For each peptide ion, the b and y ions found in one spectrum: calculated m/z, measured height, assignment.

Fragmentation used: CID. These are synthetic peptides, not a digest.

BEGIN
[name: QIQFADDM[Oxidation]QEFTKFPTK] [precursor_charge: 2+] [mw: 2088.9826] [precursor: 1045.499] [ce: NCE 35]
m/z          intensità    assegnazione
======================================
345.213      56.2         y3
370.208      6.2          b3
492.282      68.8         y4
499.271      6.2          y8^2
517.277      6.2          b4
588.314      12.5         b5
620.377      18.8         y5
636.818      12.5         y10^2
694.332      43.8         y11^2
703.341      12.5         b6
721.424      37.5         y6
751.845      6.2          y12^2
787.364      12.5         y13^2
818.368      25.0         b7
860.898      43.8         y14^2
868.493      43.8         y7
873.396      6.2          b14^2
924.927      50.0         y15^2
965.403      6.2          b8
972.446      12.5         b16^2
981.469      43.8         y16^2
997.535      31.2         y8
1125.594     12.5         y9
1222.505     6.2          b10
1272.629     100.0        y10
1369.573     18.8         b11
1387.656     81.2         y11
1470.621     6.2          b12
1502.683     43.8         y12
1573.720     37.5         y13
1598.716     18.8         b13
1720.789     18.8         y14
1745.784     37.5         b14
END

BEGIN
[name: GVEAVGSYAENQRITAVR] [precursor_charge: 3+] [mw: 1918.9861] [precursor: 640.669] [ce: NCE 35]
m/z          intensità    assegnazione
======================================
286.140      2.0          b3
357.177      8.0          b4
358.232      2.0          y6^2
456.245      17.0         b5
479.283      4.0          y8^2
513.267      3.0          b6
543.804      5.0          y9^2
579.323      7.0          y10^2
600.299      2.0          b7
660.855      6.0          y11^2
681.326      1.0          b13^2
704.371      15.0         y12^2
732.881      100.0        y13^2
737.868      2.0          b14^2
763.362      2.0          b8
782.416      25.0         y14^2
817.934      18.0         y15^2
834.399      1.0          b9
873.444      2.0          b17^2
882.455      19.0         y16^2
END

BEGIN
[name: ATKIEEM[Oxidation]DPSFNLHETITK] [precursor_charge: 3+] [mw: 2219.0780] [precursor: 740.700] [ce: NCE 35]
m/z          intensità    assegnazione
======================================
248.160      3.0          y2
301.187      2.0          b3
364.701      2.0          y6^2
414.271      8.0          b4
421.243      2.0          y7^2
462.292      5.0          y4
478.264      5.0          y8^2
543.314      4.0          b5
551.798      4.0          y9^2
559.755      2.0          b10^2
591.335      7.0          y5
595.314      2.0          y10^2
643.841      100.0        y11^2
672.356      6.0          b6
690.311      2.0          b12^2
701.354      3.0          y12^2
728.394      16.0         y6
774.872      11.0         y13^2
815.383      5.0          b14^2
819.392      2.0          b7
839.393      7.0          y14^2
841.478      5.0          y7
879.904      4.0          b15^2
903.914      21.0         y15^2
930.428      3.0          b16^2
934.419      43.0         b8
955.521      8.0          y8
960.456      26.0         y16^2
986.970      6.0          b17^2
1024.504     5.0          y17^2
1037.494     5.0          b18^2
1102.589     3.0          y9
1118.503     3.0          b10
1189.621     2.0          y10
1265.572     1.0          b11
1286.674     6.0          y11
END

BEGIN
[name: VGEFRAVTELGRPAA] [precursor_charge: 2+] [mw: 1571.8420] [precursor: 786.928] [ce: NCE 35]
m/z          intensità    assegnazione
======================================
258.145      6.0          y3
286.140      1.0          b3
414.246      2.0          y4
433.208      1.0          b4
471.267      7.0          y5
495.256      1.0          b9^2
570.828      1.0          y11^2
584.352      40.0         y6
589.309      11.0         b5
644.362      100.0        y12^2
658.359      49.0         b12^2
660.346      4.0          b6
706.886      2.0          b13^2
708.883      2.0          y13^2
713.394      8.0          y7
737.394      2.0          y14^2
742.404      18.0         b14^2
759.415      7.0          b7
814.442      22.0         y8
860.462      3.0          b8
913.510      17.0         y9
984.547      31.0         y10
989.505      37.0         b9
1102.589     8.0          b10
1159.611     8.0          b11
END

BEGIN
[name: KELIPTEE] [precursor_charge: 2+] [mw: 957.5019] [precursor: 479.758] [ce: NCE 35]
m/z          intensità    assegnazione
======================================
148.060      14.3         y1
242.660      6.6          b4^2
258.145      92.3         b2
277.103      50.5         y2
341.710      2.2          b6^2
371.229      50.5         b3
378.151      34.1         y3
406.232      9.9          b7^2
475.203      27.5         y4
484.313      100.0        b4
581.366      6.6          b5
588.288      18.7         y5
682.413      22.0         b6
701.372      4.4          y6
811.456      51.7         b7
END

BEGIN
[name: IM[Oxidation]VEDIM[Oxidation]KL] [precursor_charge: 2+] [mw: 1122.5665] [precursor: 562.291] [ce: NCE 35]
m/z          intensità    assegnazione
======================================
260.197      12.0         y2
261.127      30.0         b2
360.195      13.0         b3
407.232      12.0         y3
432.231      3.0          y7^2
489.238      6.0          b4
496.743      32.0         b8^2
505.748      31.0         y8^2
520.316      15.0         y4
604.265      11.0         b5
635.343      14.0         y5
717.349      7.0          b6
764.386      31.0         y6
863.454      100.0        y7
864.384      59.0         b7
992.479      6.0          b8
1010.490     7.0          y8
END

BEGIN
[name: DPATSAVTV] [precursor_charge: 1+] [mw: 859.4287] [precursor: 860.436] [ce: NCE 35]
m/z          intensità    assegnazione
======================================
385.172      2.0          b4
472.204      1.0          b5
543.241      20.0         b6
577.319      2.0          y6
642.309      100.0        b7
743.357      45.0         b8
745.409      1.0          y8
END

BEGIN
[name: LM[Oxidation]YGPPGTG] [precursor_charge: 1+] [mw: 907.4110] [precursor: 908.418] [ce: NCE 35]
m/z          intensità    assegnazione
======================================
331.161      5.0          y4
428.214      100.0        y5
481.212      1.0          b4
485.235      22.0         y6
578.264      5.0          b5
648.299      62.0         y7
675.317      4.0          b6
732.339      16.0         b7
795.334      2.0          y8
833.386      51.0         b8
END